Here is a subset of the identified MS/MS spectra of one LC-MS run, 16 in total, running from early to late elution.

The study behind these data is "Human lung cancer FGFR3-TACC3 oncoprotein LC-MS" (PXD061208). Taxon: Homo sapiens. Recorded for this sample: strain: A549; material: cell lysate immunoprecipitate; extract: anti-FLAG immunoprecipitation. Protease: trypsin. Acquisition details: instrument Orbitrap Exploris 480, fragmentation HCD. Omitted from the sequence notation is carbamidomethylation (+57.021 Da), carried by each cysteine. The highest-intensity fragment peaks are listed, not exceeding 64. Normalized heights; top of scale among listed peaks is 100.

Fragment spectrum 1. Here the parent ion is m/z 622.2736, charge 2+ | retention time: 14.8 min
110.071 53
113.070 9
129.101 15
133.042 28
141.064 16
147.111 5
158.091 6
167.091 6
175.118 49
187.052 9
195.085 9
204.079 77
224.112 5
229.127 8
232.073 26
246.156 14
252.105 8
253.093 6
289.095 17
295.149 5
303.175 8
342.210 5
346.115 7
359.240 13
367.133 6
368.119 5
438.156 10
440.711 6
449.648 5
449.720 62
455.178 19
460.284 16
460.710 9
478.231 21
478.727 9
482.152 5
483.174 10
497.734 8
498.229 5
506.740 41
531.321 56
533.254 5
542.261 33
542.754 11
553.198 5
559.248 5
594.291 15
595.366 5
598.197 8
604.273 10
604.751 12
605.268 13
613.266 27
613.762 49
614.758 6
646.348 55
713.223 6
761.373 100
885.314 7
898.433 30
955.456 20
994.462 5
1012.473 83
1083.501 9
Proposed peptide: CAGGHDDATLAR
Assignment confidence: 0.99
Monoisotopic mass: 1242.5411 Da | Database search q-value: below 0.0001 | Protein match: DNA ligase 3 (LIG3, P49916) | Stretches of unproven order: none
Explained peaks:
immonium H 110.071
a1 133.042
y1-NH3 158.091
internal-GH-CO 167.091
y1 175.118
internal-GH 195.085
a2 204.079
y2-NH3 229.127
b2 232.073
y2 246.156
internal-GGH 252.105
internal-HD 253.093
b3 289.095
y3-NH3 342.210
b4 346.115
y3 359.240
internal-GGHD 367.133
internal-HDD 368.119
y8-H2O++ 440.711
y8++ 449.720
a5 455.178
y4 460.284
y9++ 478.231
b5 483.174
y10-H2O++ 497.734
y10-NH3++ 498.229
y10++ 506.740
y5 531.321
y11-H2O++ 533.254
y11++ 542.261
b6 598.197
parent-H2O++ 613.266
parent-NH3++ 613.762
y6 646.348
b7 713.223
y7 761.373
b9 885.314
y8 898.433
y9 955.456
y10-H2O 994.462
y10 1012.473
y11 1083.501

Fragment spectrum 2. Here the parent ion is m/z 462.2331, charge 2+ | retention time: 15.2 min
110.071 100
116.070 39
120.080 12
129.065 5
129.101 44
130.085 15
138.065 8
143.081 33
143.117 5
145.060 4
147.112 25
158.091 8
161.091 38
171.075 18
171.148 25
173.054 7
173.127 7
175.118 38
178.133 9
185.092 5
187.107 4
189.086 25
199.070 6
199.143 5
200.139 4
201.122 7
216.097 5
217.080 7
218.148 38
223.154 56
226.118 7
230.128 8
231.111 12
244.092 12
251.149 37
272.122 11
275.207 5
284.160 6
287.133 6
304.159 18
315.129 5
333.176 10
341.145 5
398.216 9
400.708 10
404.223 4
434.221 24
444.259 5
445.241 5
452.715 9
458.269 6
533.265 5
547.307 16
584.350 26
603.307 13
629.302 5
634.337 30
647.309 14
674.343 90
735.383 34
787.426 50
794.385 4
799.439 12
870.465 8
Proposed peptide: STTSITDAK
Assignment confidence: 0.99
Monoisotopic mass: 922.4607 Da | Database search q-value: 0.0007 | Protein match: Anillin (ANLN, Q9NQW6) | Stretches of unproven order: S1-T2
Explained peaks:
y1-H2O 129.101
y1-NH3 130.085
y1 147.112
a2 161.091
b2-H2O 171.075
b2 189.086
y2-H2O 200.139
y2-NH3 201.122
y2 218.148
b3-H2O 272.122
y3 333.176
y4 434.221
y5 547.307
y6 634.337
y7 735.383

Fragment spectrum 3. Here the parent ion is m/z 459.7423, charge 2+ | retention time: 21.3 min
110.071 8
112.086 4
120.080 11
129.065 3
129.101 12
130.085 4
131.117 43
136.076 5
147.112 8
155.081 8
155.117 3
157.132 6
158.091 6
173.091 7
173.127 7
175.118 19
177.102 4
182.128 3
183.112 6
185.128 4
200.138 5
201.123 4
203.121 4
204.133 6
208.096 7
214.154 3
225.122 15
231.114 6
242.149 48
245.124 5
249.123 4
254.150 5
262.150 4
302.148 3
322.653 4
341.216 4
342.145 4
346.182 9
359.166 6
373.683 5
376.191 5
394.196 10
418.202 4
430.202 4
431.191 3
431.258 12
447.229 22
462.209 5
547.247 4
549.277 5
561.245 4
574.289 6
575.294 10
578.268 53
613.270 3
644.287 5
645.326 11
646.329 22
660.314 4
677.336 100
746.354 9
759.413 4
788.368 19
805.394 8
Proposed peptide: LQVMANSR
Assignment confidence: 0.99
Monoisotopic mass: 917.4753 Da | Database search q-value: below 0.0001 | Protein match: Lysine--tRNA ligase (KARS1, Q15046) | Stretches of unproven order: none
Explained peaks:
immonium R-NH3 112.086
y1-NH3 158.091
y1 175.118
internal-VM-CO 203.121
a2 214.154
b2-NH3 225.122
internal-VM 231.114
b2 242.149
y2-NH3 245.124
y2 262.150
b3 341.216
y3-NH3 359.166
y3 376.191
y7-H2O++ 394.196
y4-NH3 430.202
y4 447.229
y5-NH3 561.245
y5 578.268
y6-NH3 660.314
y6 677.336
y7-NH3 788.368
y7 805.394

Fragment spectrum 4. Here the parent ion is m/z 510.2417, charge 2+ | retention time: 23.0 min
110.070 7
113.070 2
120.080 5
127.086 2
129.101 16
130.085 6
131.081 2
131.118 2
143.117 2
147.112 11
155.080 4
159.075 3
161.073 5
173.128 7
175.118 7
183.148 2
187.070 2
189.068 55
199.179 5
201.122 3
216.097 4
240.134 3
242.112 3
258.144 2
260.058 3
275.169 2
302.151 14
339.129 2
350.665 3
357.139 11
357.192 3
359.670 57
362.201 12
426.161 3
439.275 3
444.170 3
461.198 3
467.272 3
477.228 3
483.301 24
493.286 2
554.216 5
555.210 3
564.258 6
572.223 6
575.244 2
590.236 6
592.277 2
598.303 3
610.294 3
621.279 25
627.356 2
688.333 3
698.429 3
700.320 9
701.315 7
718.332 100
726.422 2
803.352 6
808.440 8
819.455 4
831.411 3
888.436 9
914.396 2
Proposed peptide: MGLPGSDSQK
Assignment confidence: 0.99
Monoisotopic mass: 1018.4753 Da | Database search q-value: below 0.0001 | Protein match: NHS-like protein 3 (NHSL3, Q9P206) | Stretches of unproven order: none
Explained peaks:
internal-PG-CO 127.086
y1-H2O 129.101
y1-NH3 130.085
y1 147.112
internal-PG 155.080
a2 161.073
b2 189.068
internal-SQ 216.097
internal-PGS 242.112
y2-NH3 258.144
y2 275.169
b3 302.151
y7-H2O++ 350.665
internal-PGSD 357.139
y7++ 359.670
y3 362.201
internal-PGSDS 444.170
y4 477.228
y5 564.258
y6 621.279
y7-H2O 700.320
y7 718.332
y8 831.411
y9 888.436

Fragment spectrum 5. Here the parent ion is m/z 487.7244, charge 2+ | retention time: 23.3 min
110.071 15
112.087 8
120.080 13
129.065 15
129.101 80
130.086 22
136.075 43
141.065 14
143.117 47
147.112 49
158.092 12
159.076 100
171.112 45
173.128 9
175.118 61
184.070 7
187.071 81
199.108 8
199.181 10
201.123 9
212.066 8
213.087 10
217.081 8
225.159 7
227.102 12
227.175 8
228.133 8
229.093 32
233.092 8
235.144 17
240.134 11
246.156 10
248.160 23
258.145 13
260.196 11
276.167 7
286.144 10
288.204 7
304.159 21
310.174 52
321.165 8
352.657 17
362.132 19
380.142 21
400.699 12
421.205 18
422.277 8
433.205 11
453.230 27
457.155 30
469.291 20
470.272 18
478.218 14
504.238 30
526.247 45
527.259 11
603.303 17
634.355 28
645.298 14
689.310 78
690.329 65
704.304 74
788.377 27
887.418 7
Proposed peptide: DAVYSEYK
Assignment confidence: 0.98
Monoisotopic mass: 973.4393 Da | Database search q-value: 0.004 | Protein match: Disks large homolog 5 (DLG5, Q8TDM6) | Stretches of unproven order: D1-A2, S5-E6
Explained peaks:
y1-H2O 129.101
y1-NH3 130.086
immonium Y 136.075
y1 147.112
a2 159.076
b2 187.071
a3 258.145
y2 310.174
internal-YSE-H2O 362.132
internal-YSE 380.142
y3-H2O 421.205
y4 526.247
y5 689.310
y6 788.377

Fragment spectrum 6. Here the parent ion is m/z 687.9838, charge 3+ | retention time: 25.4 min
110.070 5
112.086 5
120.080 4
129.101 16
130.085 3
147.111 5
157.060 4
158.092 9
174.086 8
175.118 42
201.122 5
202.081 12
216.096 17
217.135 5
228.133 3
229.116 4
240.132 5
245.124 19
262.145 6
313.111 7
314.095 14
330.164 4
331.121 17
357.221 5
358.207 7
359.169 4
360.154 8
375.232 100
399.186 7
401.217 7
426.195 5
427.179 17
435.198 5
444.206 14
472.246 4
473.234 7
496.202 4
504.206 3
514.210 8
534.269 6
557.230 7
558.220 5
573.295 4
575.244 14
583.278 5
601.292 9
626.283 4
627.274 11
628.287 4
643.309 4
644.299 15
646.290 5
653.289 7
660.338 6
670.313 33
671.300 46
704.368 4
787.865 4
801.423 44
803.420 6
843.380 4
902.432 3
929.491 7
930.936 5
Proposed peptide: NSGTQSDGEEKQPGLVMER
Assignment confidence: 0.99
Monoisotopic mass: 2060.9433 Da | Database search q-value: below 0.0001 | Protein match: LLGL scribble cell polarity complex component 2 (LLGL2, Q6P1M3) | Stretches of unproven order: N1-S2, D7-K11, G14-L15, M17-E18
Explained peaks:
immonium R-NH3 112.086
y1-NH3 158.092
a2 174.086
y1 175.118
b2 202.081
internal-QSD-H2O 313.111
internal-QSD 331.121
b4 360.154
y7++ 401.217
y3 435.198
internal-GEEK 444.206
y4 534.269
b6-H2O 557.230
b6-NH3 558.220
b6 575.244
y6 704.368
y14++ 787.865
y7 801.423
y15-NH3++ 843.380
y16++ 902.432
y8 929.491
y17++ 930.936

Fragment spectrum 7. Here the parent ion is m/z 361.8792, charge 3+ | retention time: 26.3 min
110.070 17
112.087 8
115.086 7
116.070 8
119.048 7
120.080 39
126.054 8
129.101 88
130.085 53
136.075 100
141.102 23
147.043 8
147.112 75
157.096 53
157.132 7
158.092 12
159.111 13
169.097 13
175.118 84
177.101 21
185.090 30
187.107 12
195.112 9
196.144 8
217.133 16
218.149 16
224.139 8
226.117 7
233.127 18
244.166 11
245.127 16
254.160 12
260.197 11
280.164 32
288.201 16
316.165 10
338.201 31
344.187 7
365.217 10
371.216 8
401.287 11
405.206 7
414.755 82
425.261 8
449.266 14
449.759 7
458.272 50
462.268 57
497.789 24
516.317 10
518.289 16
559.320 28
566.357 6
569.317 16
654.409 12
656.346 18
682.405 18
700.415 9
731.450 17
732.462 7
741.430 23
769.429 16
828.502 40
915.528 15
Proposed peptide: APSPARPFLK
Assignment confidence: 0.99
Monoisotopic mass: 1082.6237 Da | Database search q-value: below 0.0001 | Protein match: Microtubule cross-linking factor 1 (MTCL1, Q9Y4B5) | Stretches of unproven order: A5-F8
Explained peaks:
immonium R-NH3 112.087
immonium F 120.080
y1-H2O 129.101
y1-NH3 130.085
a2 141.102
y1 147.112
b2 169.097
y2 260.197
y9+++ 338.201
y7++ 414.755
y8-H2O++ 449.266
y8-NH3++ 449.759
y8++ 458.272
y9-H2O++ 497.789
internal-PARPF 569.317
y6 731.450
y7 828.502
y8 915.528

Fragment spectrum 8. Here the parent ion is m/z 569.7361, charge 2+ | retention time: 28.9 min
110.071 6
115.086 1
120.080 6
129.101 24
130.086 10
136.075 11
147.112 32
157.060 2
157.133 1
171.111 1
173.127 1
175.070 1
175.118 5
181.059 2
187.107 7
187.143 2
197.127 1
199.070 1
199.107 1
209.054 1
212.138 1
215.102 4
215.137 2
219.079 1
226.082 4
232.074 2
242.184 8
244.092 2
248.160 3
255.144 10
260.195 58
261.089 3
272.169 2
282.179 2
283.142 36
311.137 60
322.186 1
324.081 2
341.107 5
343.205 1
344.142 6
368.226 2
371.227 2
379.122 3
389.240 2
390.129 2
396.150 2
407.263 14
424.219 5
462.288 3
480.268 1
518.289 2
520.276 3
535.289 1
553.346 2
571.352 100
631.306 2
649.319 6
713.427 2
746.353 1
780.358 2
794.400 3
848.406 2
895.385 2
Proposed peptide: ENDMEMEIK
Assignment confidence: 0.99
Monoisotopic mass: 1137.4682 Da | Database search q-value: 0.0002 | Protein match: ESF1 homolog (ESF1, Q9H501) | Stretches of unproven order: E1-N2
Explained peaks:
y1-H2O 129.101
y1-NH3 130.086
y1 147.112
b2-H2O 226.082
y2-H2O 242.184
b2 244.092
y2 260.195
b3-H2O 341.107
y3-H2O 371.227
y3 389.240
internal-EME 390.129
y4 520.276
y5-H2O 631.306
y5 649.319
y6 780.358
y7 895.385

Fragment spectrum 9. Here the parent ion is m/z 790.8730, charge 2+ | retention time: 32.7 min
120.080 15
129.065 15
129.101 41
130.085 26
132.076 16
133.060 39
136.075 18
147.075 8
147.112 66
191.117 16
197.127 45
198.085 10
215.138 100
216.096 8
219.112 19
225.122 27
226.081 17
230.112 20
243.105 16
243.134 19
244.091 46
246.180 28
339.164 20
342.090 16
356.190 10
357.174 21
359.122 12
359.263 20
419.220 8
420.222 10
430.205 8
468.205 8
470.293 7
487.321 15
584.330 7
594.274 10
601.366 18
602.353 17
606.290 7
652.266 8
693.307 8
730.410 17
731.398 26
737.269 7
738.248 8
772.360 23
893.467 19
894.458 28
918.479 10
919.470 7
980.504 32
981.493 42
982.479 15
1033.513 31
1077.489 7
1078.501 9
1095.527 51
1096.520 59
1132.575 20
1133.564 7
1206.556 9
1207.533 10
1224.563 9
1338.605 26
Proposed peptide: ELNQDSYENQLVK via the M+1 peak
Assignment confidence: 0.90
Monoisotopic mass: 1578.7526 Da | Stretches of unproven order: E1-L2
Explained peaks:
y1-H2O 129.101
y1-NH3 130.085
immonium Y 136.075
y1 147.112
a2 215.138
internal-QD-CO 216.096
b2-H2O 225.122
internal-NQ 243.105
b2 243.134
internal-QD 244.091
y2 246.180
b3-H2O 339.164
internal-LNQ 356.190
b3 357.174
y3 359.263
b4-NH3 468.205
y4-NH3 470.293
y4 487.321
y5 601.366
y6 730.410
y7 893.467
y8 980.504
y9-NH3 1078.501
y9 1095.527
y10-NH3 1206.556

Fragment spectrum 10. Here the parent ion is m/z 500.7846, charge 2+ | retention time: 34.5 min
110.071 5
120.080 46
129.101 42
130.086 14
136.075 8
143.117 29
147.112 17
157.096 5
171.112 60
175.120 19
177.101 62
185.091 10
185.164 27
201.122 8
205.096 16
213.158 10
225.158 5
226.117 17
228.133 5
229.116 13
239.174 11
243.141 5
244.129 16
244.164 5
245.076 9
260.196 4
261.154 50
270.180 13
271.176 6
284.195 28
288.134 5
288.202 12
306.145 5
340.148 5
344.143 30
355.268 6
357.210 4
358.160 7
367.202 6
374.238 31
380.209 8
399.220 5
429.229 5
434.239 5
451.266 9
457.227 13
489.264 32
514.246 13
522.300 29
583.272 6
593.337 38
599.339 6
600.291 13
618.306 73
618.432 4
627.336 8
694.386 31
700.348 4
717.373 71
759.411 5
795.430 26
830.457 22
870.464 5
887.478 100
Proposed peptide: IGLVEDLNK
Assignment confidence: 0.99
Monoisotopic mass: 999.5601 Da | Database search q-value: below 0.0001 | Protein match: Nipped-B-like protein (NIPBL, Q6KC79) | Stretches of unproven order: none
Explained peaks:
y1-H2O 129.101
y1-NH3 130.086
a2 143.117
y1 147.112
b2 171.112
internal-LV-CO 185.164
internal-VE-CO 201.122
internal-LV 213.158
internal-LN 228.133
internal-VE 229.116
y2-NH3 244.129
internal-ED 245.076
y2 261.154
internal-GLV 270.180
b3 284.195
internal-EDL-H2O 340.148
internal-VED 344.143
y3-NH3 357.210
internal-EDL 358.160
y3 374.238
internal-GLVE 399.220
internal-LVED 457.227
y4 489.264
a6 599.339
y5-H2O 600.291
y5 618.306
b6 627.336
y6-NH3 700.348
y6 717.373
y7 830.457
y8 887.478

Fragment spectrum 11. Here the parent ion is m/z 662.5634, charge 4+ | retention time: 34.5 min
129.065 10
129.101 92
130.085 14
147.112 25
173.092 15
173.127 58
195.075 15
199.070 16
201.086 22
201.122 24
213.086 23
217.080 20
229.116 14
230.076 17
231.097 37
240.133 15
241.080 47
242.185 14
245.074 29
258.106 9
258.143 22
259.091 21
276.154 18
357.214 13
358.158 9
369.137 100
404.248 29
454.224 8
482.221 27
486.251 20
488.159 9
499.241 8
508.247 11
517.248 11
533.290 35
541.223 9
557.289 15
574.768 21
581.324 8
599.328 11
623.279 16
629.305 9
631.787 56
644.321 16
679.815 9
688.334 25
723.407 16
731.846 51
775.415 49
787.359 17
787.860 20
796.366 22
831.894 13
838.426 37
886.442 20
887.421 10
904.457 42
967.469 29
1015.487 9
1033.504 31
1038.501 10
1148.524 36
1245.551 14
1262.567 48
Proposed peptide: EEQLKIDEAESLNDEELEEKEK
Assignment confidence: 0.99
Monoisotopic mass: 2646.2396 Da | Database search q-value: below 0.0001 | Protein match: SWI/SNF-related matrix-associated actin-dependent regulator of chromatin subfamily A member 5 (SMARCA5, O60264) | Stretches of unproven order: Q3-A9, L17-E18
Explained peaks:
y1-H2O 129.101
y1-NH3 130.085
y1 147.112
internal-EA-CO 173.092
internal-SL-CO 173.127
internal-ES-H2O 199.070
internal-EA 201.086
internal-SL 201.122
internal-ES 217.080
internal-ID 229.116
internal-ND 230.076
a2 231.097
b2-H2O 241.080
internal-LK 242.185
internal-DE 245.074
internal-EQ 258.106
y2-H2O 258.143
b2 259.091
y2 276.154
internal-KID 357.214
internal-IDE 358.158
b3-H2O 369.137
y3 404.248
b4-H2O 482.221
internal-KIDE 486.251
internal-NDEE 488.159
y8-H2O++ 508.247
y8++ 517.248
y4 533.290
y9++ 574.768
y10-NH3++ 623.279
y10++ 631.787
y5-H2O 644.321
y11-NH3++ 679.815
y11++ 688.334
y12++ 731.846
y6 775.415
y13-H2O++ 787.359
y13-NH3++ 787.860
y13++ 796.366
b7-H2O 838.426
y7-H2O 886.442
y7 904.457
b8-H2O 967.469
y8-H2O 1015.487
y8 1033.504
b9-H2O 1038.501
y9 1148.524
y10-NH3 1245.551
y10 1262.567

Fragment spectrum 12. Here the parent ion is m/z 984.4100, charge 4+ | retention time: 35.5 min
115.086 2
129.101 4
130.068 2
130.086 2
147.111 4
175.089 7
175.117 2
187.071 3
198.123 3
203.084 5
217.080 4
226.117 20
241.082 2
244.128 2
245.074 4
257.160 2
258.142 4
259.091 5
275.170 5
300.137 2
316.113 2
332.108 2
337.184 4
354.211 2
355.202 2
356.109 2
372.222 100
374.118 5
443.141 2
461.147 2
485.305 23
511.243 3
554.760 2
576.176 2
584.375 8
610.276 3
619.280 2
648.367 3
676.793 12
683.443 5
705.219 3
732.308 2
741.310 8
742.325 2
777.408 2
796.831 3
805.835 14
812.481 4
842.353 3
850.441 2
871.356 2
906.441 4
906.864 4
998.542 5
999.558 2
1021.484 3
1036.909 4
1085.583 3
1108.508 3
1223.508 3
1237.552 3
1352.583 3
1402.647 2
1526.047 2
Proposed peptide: MAPPPKEVEEDSEDEEMSEDEEDDSSGEEVVIPQK
Assignment confidence: 0.90
Monoisotopic mass: 3933.6303 Da | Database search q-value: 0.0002 | Protein match: Nucleolin (NCL, P19338) | Stretches of unproven order: M1-A2, P4-V8, D11-E15, M17-E22, D23-S25, G27-E28
Explained peaks:
y1-H2O 129.101
y1-NH3 130.086
y1 147.111
a2 175.089
internal-GE 187.071
internal-PQ-CO 198.123
b2 203.084
internal-SE 217.080
internal-PQ 226.117
internal-EE-H2O 241.082
internal-ED 245.074
y2-H2O 257.160
y2-NH3 258.142
internal-EE 259.091
y2 275.170
b3 300.137
internal-GEE 316.113
internal-EDS 332.108
y3-H2O 354.211
y3-NH3 355.202
internal-EED-H2O 356.109
y3 372.222
internal-EED 374.118
internal-EEDS 461.147
y4 485.305
b10++ 554.760
y5 584.375
internal-PPPKEV 648.367
y6 683.443
y7 812.481
b15++ 842.353
b8 850.441
b16++ 906.864
y9 998.542
y10 1085.583
b10 1108.508
y13 1402.647

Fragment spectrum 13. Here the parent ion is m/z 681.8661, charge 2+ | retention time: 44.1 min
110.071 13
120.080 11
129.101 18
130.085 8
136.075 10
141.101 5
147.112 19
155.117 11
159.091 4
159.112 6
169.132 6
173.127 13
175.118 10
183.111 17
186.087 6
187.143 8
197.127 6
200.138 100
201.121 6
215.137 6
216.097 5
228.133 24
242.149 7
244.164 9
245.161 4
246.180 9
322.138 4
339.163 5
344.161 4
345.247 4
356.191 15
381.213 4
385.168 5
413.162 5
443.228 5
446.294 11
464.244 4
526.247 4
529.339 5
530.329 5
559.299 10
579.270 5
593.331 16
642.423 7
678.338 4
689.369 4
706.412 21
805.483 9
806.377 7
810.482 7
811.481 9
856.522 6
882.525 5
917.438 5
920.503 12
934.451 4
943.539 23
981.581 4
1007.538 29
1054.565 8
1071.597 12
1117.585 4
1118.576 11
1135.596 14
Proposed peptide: NLQSDVLM(ox)TVVK
Assignment confidence: 0.99
Monoisotopic mass: 1361.7225 Da | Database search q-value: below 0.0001 | Protein match: ATP-dependent DNA/RNA helicase DHX36 (DHX36, Q9H2U1) | Stretches of unproven order: N1-L2
Explained peaks:
y1-H2O 129.101
y1-NH3 130.085
y1 147.112
internal-TV-CO 173.127
internal-TV-H2O 183.111
a2 200.138
internal-TV 201.121
internal-QS 216.097
b2 228.133
internal-LQ 242.149
y2 246.180
b3-NH3 339.163
y3 345.247
b3 356.191
y4 446.294
y10-H2O++ 559.299
y5 593.331
y6 706.412
y7 805.483
b8 917.438
y8 920.503
y9-CH4SO 943.539
y9 1007.538
y10-CH4SO 1071.597
y10-H2O 1117.585
y10-NH3 1118.576
y10 1135.596

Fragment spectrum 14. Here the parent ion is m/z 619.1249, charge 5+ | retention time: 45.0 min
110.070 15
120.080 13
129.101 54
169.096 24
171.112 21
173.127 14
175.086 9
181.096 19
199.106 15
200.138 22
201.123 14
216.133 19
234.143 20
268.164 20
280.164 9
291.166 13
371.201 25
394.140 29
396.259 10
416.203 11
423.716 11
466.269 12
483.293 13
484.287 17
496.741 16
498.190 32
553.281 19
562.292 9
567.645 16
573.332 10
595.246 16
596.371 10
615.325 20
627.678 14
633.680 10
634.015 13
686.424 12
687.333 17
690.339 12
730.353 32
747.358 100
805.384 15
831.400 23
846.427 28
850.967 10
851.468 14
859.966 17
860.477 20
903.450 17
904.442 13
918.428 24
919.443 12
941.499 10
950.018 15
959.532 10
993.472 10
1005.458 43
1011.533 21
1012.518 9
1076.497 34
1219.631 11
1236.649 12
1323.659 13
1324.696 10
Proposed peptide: QDDRPPLTSLLSKPAVPTVASSTDMLHSK
Assignment confidence: 0.90
Monoisotopic mass: 3090.6019 Da | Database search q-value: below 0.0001 | Protein match: Cytoskeleton-associated protein 5 (CKAP5, Q14008) | Stretches of unproven order: Q1-L10, S12-V16, P17-V19, S28-K29
Explained peaks:
immonium H 110.070
y1-H2O 129.101
internal-PA 169.096
internal-AV 171.112
internal-SL-CO 173.127
internal-PT-H2O 181.096
internal-PT 199.106
internal-SL 201.123
y2-H2O 216.133
y2 234.143
internal-PAV 268.164
y3 371.201
internal-KPAV 396.259
y7++ 416.203
y4-H2O 466.269
y4 484.287
b9-H2O++ 496.741
b4-NH3 498.190
b10-H2O++ 553.281
b10++ 562.292
b5-NH3 595.246
y5 615.325
y13++ 687.333
y6 730.353
b7-NH3 805.384
y7 831.400
b16-H2O++ 850.967
b16-H2O++ iso1 851.468
b16++ 859.966
y8 918.428
b18-H2O++ 950.018
y9 1005.458
y10 1076.497
b11-NH3 1219.631
b11 1236.649

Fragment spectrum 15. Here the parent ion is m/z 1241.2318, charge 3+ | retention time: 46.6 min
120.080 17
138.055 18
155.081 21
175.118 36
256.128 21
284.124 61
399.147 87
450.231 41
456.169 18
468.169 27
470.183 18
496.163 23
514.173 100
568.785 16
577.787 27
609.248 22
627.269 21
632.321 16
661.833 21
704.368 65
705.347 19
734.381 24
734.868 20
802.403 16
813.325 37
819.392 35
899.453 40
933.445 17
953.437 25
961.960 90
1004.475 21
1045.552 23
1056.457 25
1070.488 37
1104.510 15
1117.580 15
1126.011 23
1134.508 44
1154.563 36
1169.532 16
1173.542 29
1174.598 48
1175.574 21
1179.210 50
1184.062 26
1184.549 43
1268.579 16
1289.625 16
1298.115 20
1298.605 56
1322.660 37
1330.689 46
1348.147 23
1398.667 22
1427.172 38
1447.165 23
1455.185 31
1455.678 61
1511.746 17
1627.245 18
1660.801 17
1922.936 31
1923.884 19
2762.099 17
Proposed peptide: ADPGEDDLGGTVDIVESEPENDHGVELLDQNSSIR
Assignment confidence: 0.90
Monoisotopic mass: 3720.6875 Da | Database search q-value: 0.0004 | Stretches of unproven order: A1-D2, G4-E5, G9-V12, D13-I14, E16-E18, P19-D22, G24-V25, Q30-I34
Explained peaks:
y1 175.118
a3 256.128
b3 284.124
internal-DPGE 399.147
internal-PEND 456.169
b5 470.183
internal-PGEDD 514.173
y6 704.368
y13++ 734.381
b8 813.325
y7 819.392
y17-NH3++ 953.437
y17++ 961.960
y9 1045.552
y20-NH3++ 1126.011
y20++ 1134.508
y10 1174.598
y33+++ 1179.210
y21++ 1184.062
y23++ 1298.115
y12 1330.689
y27++ 1455.185
y27++ iso1 1455.678
y28++ 1511.746
y17 1922.936

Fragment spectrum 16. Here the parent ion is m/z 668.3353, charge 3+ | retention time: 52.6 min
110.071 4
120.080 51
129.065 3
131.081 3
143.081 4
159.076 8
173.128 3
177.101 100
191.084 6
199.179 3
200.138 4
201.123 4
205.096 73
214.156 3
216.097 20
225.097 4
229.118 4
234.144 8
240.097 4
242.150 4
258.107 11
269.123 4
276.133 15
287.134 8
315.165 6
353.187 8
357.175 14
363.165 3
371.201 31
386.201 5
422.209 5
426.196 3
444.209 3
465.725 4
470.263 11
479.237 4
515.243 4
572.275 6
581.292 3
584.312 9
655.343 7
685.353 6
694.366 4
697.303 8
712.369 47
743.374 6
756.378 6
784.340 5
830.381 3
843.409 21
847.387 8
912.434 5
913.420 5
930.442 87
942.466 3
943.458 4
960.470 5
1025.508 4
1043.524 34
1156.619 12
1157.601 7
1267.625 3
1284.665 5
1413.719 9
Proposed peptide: GFASQVEQLISMGANVHSK
Assignment confidence: 0.99
Monoisotopic mass: 2001.9942 Da | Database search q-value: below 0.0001 | Protein match: 3'-5' RNA helicase YTHDC2 (YTHDC2, Q9H6S0) | Stretches of unproven order: G1-F2, Q5-V6, N15-V16, S18-K19
Explained peaks:
immonium H 110.071
immonium F 120.080
internal-GA 129.065
internal-AS-CO 131.081
internal-AS 159.076
internal-IS-CO 173.128
a2 177.101
internal-IS 201.123
b2 205.096
internal-QL-CO 214.156
internal-SQ 216.097
internal-HS 225.097
internal-VE 229.118
y2 234.144
internal-EQ-H2O 240.097
internal-QL 242.150
internal-EQ 258.107
internal-ASQ-H2O 269.123
b3 276.133
internal-ASQ 287.134
internal-SQV 315.165
y3-H2O 353.187
internal-QVE 357.175
b4 363.165
y3 371.201
internal-ASQV 386.201
y8++ 422.209
internal-SQVE 444.209
y9++ 465.725
b6-H2O 572.275
y5 584.312
y6 655.343
y7-H2O 694.366
y7 712.369
y8 843.409
b8 847.387
y9-H2O 912.434
y9-NH3 913.420
y9 930.442
b9-H2O 942.466
b9 960.470
y10-H2O 1025.508
y10 1043.524
y11 1156.619
y12 1284.665
y13 1413.719